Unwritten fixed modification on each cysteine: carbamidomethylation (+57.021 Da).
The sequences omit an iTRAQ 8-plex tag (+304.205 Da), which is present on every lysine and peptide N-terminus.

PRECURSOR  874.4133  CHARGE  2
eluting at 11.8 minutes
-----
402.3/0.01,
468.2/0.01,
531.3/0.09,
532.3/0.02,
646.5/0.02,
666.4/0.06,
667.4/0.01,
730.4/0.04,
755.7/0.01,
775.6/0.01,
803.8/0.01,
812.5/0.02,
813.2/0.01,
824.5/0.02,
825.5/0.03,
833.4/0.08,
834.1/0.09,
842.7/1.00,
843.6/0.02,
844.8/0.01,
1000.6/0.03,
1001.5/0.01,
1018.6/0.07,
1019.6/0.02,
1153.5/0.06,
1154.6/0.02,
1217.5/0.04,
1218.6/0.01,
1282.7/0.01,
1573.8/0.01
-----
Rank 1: YM(+15.99)DSREDEQVR, probability 90%
Theoretical neutral mass: 1746.8150 Da; Explained intensity: 18%; Cleavages seen: 4 of 10; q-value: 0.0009; From protein: Elongation factor-like GTPase 1 (Efl1, A6JCK4); Position in protein: 56-66; Precursor neutral mass: 1746.812 Da; Stretches of unproven order: Y1-D3, S4-D7, Q9-V10
Explained peaks:
* 402.3 = y3
* 531.3 = y4
* 1018.6 = y8
* 730.4 = b3
* 1217.5 = b7
* 1573.8 = b10
* 1000.6 = y8-H2O
* 532.3 = y4 M+1
* 1019.6 = y8 M+1
* 1218.6 = b7 M+1

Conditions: Derived from Rattus rattus. Experimental condition: material: INS-1E insulinoma cells; strain: INS-1E. Peptides were produced with trypsin as the protease. Instrument = LTQ Orbitrap Velos; fragmentation = CID. Expect fragment mass errors of up to 0.5 m/z.